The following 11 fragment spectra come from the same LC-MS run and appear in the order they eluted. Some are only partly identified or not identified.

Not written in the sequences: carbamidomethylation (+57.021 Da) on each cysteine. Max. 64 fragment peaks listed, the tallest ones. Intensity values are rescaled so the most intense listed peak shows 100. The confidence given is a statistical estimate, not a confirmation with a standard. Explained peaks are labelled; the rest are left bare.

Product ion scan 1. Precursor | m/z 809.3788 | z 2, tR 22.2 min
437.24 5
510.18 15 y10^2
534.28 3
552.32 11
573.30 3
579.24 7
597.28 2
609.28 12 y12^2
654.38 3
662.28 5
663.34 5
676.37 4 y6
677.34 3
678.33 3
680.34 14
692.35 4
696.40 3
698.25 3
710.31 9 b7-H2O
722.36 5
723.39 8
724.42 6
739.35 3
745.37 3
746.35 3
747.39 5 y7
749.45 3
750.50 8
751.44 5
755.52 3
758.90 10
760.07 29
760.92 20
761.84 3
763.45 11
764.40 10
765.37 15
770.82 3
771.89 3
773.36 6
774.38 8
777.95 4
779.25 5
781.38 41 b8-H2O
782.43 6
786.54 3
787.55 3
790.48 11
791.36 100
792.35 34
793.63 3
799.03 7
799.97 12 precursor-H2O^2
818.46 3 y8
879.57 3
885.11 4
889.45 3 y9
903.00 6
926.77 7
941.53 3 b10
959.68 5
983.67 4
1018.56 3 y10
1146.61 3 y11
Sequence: AQAEAQEAAATEAEAR as its M+1 isotope (confident, 99%)
Taxon: Chlamydomonas reinhardtii; Neutral mass: 1616.743 Da (M+1 peak)

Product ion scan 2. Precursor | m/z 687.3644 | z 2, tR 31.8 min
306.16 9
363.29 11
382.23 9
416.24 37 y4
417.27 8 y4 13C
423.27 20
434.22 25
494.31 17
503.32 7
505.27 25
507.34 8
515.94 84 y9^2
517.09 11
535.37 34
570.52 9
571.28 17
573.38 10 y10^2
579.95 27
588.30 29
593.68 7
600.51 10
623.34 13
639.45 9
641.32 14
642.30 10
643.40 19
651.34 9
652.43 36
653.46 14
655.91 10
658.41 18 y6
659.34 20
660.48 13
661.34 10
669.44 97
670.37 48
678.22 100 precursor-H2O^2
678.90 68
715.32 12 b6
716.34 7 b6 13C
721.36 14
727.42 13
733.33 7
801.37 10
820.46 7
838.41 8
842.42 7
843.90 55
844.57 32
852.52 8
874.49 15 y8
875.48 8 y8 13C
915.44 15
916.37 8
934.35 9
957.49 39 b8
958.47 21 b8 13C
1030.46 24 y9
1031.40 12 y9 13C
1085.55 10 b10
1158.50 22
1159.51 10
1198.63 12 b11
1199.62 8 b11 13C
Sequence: NLDRSELEAGLR as its M+1 isotope (confident, 99%)
Neutral mass: 1372.714 Da (M+1 peak)

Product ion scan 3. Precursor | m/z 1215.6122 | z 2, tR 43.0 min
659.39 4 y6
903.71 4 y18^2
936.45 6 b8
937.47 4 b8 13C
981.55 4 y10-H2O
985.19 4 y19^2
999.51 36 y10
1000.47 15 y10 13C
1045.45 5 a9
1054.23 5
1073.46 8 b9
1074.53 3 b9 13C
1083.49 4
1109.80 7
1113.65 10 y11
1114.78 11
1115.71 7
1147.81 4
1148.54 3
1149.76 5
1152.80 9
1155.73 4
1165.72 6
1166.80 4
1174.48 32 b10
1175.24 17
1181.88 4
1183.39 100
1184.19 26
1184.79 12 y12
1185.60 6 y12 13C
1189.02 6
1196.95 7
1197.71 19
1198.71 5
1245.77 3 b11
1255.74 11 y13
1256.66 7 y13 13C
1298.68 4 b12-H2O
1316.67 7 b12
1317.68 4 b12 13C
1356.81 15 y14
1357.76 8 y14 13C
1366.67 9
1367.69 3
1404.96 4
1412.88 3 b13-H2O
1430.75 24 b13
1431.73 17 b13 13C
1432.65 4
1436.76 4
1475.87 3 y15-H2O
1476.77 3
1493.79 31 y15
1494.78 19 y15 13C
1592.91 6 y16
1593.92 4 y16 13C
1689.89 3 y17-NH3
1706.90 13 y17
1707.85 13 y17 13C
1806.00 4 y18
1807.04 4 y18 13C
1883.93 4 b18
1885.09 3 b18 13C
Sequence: AEM(ox)LYVNVHTAANPGGEIQGTLK as its M+1 isotope (confident, 99%)
Taxon: Chlamydomonas reinhardtii; Neutral mass: 2429.210 Da (M+1 peak)

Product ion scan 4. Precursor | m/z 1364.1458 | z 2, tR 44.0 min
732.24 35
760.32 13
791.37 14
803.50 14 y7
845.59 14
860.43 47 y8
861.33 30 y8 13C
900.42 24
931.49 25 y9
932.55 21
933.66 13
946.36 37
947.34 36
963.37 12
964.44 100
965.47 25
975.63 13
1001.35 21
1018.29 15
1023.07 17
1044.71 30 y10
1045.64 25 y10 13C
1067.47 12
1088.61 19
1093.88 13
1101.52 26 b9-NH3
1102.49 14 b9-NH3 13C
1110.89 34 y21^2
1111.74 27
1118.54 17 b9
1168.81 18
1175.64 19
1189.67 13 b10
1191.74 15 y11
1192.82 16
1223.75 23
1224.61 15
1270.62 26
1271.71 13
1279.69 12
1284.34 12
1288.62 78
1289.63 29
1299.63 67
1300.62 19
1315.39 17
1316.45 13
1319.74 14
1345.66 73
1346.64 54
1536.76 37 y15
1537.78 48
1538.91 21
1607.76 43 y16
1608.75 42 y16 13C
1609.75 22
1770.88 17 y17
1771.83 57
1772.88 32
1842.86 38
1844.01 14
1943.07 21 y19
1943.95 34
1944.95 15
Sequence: YVQDNYTAYAGNSSFLAGPTDNTKK as its M+2 isotope (leaning, 75%); alternatively YVQDNYTAYAGN(deam)SSFLAGPTDNTKK as its M+1 isotope (doubtful, 10%); alternatively YVQDNYTAYAGNSSFLAGPTDN(deam)TKK as its M+1 isotope (doubtful, 5%)
Deamidation and a 13C precursor both add about 1 Da.
Neutral mass: 2726.277 Da (M+2 peak)

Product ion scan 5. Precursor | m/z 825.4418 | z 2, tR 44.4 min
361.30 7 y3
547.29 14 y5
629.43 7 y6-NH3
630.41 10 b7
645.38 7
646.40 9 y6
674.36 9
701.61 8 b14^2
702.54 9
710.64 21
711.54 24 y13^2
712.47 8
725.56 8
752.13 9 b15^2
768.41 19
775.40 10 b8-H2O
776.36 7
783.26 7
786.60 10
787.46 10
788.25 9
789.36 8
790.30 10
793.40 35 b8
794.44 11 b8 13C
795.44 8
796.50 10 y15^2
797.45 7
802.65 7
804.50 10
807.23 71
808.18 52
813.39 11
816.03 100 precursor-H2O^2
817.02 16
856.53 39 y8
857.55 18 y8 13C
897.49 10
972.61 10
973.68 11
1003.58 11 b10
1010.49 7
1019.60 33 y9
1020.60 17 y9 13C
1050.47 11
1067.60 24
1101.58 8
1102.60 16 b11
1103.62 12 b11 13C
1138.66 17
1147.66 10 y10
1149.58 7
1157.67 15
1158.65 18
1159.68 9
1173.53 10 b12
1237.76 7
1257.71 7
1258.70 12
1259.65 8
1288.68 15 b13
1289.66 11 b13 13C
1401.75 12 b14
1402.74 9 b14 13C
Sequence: GGLGGCKYPLVADLTK as its M+1 isotope (confident, 99%)
Taxon: Chlamydomonas reinhardtii; Neutral mass: 1648.869 Da (M+1 peak)

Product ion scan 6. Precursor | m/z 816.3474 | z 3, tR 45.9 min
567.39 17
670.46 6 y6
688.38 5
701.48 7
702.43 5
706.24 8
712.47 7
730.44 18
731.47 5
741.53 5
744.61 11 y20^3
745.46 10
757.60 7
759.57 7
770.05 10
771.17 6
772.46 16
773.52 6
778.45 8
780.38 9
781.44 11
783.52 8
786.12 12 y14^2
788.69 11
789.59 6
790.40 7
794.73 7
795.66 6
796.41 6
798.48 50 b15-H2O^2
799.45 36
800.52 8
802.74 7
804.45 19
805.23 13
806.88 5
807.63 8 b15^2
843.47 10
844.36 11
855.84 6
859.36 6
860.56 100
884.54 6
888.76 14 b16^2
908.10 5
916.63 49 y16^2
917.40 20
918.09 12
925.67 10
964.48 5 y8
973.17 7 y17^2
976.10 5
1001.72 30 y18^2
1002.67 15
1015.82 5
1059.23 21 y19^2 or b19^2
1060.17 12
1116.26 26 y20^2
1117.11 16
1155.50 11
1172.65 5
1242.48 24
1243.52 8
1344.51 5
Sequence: NTNDGINM(ox)FDGTDAMYFHGGPR as its M+1 isotope (leaning, 80%); alternatively NTNDGINMFDGTDAM(ox)YFHGGPR as its M+1 isotope (doubtful, 5%)
The doubt is over which residue is modified.
Taxon: Chlamydomonas reinhardtii; Neutral mass: 2446.020 Da (M+1 peak)

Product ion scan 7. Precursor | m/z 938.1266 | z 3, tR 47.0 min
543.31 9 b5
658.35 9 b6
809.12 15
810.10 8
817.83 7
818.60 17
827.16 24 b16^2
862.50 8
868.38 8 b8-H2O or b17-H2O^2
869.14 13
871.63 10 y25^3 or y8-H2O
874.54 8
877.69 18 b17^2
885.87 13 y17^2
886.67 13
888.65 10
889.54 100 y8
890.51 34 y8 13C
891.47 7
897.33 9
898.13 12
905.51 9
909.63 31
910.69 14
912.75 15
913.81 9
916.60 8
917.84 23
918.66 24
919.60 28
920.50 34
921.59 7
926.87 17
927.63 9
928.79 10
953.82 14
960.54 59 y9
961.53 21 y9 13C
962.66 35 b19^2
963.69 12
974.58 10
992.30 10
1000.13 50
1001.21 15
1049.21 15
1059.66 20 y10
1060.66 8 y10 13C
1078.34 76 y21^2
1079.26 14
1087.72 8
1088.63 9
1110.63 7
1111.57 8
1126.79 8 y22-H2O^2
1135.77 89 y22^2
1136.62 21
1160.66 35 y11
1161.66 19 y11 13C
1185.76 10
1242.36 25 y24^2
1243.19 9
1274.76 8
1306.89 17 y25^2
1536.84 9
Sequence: SIENVDPMGVHTGDSITVAPSQTLTDK (fairly confident, 90%)
Error: -0.6 ppm; Taxon: Chlamydomonas reinhardtii; Neutral mass: 2811.358 Da

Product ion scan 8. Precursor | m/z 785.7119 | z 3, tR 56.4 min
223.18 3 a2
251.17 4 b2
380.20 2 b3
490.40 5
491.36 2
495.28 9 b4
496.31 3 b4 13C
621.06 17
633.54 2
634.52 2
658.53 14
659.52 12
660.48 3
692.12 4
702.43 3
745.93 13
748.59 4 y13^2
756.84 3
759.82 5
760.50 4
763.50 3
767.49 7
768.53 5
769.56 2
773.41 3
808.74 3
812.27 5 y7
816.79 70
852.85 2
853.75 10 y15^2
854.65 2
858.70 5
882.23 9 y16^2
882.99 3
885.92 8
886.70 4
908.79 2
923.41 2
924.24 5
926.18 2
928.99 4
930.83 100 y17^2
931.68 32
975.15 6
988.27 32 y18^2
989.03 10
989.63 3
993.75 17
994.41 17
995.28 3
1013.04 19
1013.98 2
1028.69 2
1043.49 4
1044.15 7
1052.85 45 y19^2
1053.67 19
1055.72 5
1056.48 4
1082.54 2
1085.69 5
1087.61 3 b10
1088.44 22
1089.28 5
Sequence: SYEDPGPLIDAVVWHDGAAWR as its M+1 isotope (confident, 99%)
Taxon: Chlamydomonas reinhardtii; Neutral mass: 2354.114 Da (M+1 peak)

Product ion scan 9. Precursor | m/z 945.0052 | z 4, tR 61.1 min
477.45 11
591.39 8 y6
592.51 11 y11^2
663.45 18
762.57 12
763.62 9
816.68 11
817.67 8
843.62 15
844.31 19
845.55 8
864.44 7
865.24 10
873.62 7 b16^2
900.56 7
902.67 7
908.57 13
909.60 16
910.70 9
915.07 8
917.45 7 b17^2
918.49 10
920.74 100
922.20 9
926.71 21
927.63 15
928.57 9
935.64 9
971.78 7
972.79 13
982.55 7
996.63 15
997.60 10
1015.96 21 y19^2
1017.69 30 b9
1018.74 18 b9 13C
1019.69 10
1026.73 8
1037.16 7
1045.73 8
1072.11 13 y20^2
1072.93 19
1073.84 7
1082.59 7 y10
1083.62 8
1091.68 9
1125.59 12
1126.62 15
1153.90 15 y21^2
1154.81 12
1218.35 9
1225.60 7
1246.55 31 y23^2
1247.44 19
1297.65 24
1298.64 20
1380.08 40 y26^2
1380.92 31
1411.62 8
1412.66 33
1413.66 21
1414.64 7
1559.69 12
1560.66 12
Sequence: AYRELLVTAPGLGQYISGAILFEETLYQSTASGKK as its M+2 isotope (leaning, 75%); alternatively AYRELLVTAPGLGQYISGAILFEETLYQ(deam)STASGKK as its M+1 isotope (doubtful, 10%)
Deamidation and a 13C precursor both add about 1 Da.
Taxon: Chlamydomonas reinhardtii; Neutral mass: 3775.992 Da (M+2 peak)

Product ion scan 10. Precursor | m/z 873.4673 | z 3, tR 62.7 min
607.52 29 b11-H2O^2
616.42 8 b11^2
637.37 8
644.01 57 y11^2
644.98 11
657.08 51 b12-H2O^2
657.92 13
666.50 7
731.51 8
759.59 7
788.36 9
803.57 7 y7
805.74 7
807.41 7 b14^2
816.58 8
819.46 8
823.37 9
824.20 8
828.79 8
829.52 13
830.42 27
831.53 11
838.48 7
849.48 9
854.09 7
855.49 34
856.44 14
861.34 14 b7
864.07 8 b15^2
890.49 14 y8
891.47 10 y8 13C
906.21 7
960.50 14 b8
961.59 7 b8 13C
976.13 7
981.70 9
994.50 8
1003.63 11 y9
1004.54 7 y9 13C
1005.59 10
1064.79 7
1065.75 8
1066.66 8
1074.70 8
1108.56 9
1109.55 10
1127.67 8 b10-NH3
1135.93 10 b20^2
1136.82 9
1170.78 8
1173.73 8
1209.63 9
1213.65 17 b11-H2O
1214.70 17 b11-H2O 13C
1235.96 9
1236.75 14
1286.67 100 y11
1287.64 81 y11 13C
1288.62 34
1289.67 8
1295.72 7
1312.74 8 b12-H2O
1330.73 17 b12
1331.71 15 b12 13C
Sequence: KLDEVFEVLASVPWLSEDVLAEK as its M+2 isotope (confident, 99%)
Taxon: Chlamydomonas reinhardtii; Neutral mass: 2617.380 Da (M+2 peak)

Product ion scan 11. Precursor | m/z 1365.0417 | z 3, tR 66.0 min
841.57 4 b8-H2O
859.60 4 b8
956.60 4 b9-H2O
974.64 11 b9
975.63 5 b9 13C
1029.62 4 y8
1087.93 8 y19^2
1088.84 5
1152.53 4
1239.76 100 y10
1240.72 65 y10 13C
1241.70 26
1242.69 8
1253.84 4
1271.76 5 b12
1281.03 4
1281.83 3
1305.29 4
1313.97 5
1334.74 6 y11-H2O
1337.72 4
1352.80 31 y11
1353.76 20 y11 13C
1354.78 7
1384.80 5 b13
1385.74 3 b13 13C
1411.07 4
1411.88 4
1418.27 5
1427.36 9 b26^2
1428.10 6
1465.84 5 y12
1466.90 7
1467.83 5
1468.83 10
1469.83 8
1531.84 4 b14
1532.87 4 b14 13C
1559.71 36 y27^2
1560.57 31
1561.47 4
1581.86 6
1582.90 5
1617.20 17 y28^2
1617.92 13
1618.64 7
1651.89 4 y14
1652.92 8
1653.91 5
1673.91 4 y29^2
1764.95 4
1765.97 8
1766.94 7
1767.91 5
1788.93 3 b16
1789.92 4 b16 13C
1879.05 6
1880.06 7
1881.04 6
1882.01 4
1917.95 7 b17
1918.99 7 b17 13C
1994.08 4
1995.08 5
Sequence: TTIETEALDPSLIFEQEPAQ(deam)ILDALLPLYMSSCLLR as its M+1 isotope (leaning, 65%); alternatively TTIETEALDPSLIFEQ(deam)EPAQILDALLPLYMSSCLLR as its M+1 isotope (doubtful, 15%); alternatively TTIETEALDPSLIFEQEPAQILDALLPLYMSSCLLR as its M+2 isotope (doubtful, 10%)
Deamidation and a 13C precursor both add about 1 Da.
Taxon: Chlamydomonas reinhardtii; Neutral mass: 4092.103 Da (M+1 peak)

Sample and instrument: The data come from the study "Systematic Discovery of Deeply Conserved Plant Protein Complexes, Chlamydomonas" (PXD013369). The sample was taken from Chlamydomonas reinhardtii. Sample conditions: run type: fraction series; material: whole cells; fraction: 50. Protease: trypsin. The data were collected using CID fragmentation. Low-resolution MS/MS; allow 0.5 m/z on fragment masses.